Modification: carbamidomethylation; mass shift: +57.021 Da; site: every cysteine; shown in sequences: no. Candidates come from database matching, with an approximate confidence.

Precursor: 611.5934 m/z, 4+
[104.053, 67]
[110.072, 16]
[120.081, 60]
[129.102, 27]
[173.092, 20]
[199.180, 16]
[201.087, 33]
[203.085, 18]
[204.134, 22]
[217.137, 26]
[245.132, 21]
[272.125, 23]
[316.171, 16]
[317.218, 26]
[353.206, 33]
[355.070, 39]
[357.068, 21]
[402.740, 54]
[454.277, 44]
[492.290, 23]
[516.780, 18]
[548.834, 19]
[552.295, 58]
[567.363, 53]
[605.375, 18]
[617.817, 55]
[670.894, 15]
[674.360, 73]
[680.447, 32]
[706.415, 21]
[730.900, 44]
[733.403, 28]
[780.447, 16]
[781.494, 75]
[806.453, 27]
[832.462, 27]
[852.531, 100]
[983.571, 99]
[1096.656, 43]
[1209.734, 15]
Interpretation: KKQNSFVAEAMLLMATILHLGK, secure
Cleavages seen: 15 of 21
Taxon: Homo sapiens
Precursor neutral mass: 2442.344 Da
Stretches of unproven order: Q3-F6, A8-E9, G21-K22
Labelled peaks: {"y8": 852.531, "y9": 983.571, "y7": 781.494, "b12^2": 674.360, "imm(M)": 104.053, "imm(F)": 120.081, "b10^2": 552.295, "b11^2": 617.817, "y5": 567.363, "y4": 454.277, "b13^2": 730.900, "y10": 1096.656, "int AE": 201.087, "y6": 680.447, "b6": 733.403, "y15^2": 806.453, "b2^2": 129.102, "b7": 832.462, "y3": 317.218, "int ML-CO": 217.137, "y9^2": 492.290, "int AEA": 272.125, "y2": 204.134, "y13^2": 706.415, "int ML": 245.132, "int AT": 173.092, "y10^2": 548.834, "y11^2": 605.375, "b9^2": 516.780, "int AM": 203.085, "imm(H)": 110.072, "int AML": 316.171, "y12^2": 670.894, "y11": 1209.734}

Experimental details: The sample was prepared from Homo sapiens. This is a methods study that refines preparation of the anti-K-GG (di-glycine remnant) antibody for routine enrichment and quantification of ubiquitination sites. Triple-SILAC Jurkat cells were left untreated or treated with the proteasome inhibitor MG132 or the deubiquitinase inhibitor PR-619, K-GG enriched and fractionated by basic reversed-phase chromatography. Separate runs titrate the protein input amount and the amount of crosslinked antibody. Conditions of this sample: extract: K-GG peptide immunoprecipitation; treatment: none. The enzyme used for digestion was trypsin. Ion dissociation was performed by HCD.